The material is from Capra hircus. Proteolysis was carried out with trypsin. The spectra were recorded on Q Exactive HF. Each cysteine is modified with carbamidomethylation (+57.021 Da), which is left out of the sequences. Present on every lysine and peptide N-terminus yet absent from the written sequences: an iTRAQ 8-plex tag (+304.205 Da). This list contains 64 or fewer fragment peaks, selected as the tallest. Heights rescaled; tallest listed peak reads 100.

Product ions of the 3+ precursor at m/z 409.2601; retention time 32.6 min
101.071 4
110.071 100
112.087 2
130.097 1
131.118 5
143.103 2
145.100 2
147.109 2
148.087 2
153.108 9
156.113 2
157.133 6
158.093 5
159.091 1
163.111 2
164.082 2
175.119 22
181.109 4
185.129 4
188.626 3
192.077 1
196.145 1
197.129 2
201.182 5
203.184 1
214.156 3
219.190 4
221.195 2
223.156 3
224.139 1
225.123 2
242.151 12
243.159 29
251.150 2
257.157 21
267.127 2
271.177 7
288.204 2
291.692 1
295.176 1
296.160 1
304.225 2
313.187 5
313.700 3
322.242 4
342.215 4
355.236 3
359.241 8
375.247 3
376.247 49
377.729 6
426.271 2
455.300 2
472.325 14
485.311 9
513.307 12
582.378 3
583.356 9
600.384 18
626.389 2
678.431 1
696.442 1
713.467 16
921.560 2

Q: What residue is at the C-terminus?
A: Arginine (R)

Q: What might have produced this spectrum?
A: AHLGALLAR
Estimated probability: 0.90
Also possible: AHLGALALR (0.05)
These differ by one swap of neighbours.

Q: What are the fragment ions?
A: {"y1": 175.12, "y3": 359.24, "y4": 472.33, "y6": 600.38, "y7": 713.47, "b1": 376.25, "b2": 513.31, "b2^2+": 257.16, "b3": 626.39, "b3^2+": 313.70, "b4^2+": 342.22, "b5^2+": 377.73, "y1-NH3": 158.09, "y4-NH3": 455.30, "y6-NH3": 583.36, "y7-NH3": 696.44, "a2": 485.31, "AL-CO internal": 157.13, "AL internal": 185.13, "HL-CO internal": 223.16, "LGA internal": 242.15, "HL internal": 251.15, "LGAL internal": 355.24, "immonium H": 110.07, "immonium R-NH3": 112.09}

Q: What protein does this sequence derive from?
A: Cholecystokinin (CCK, A0A8C2P977), residues 72 to 80.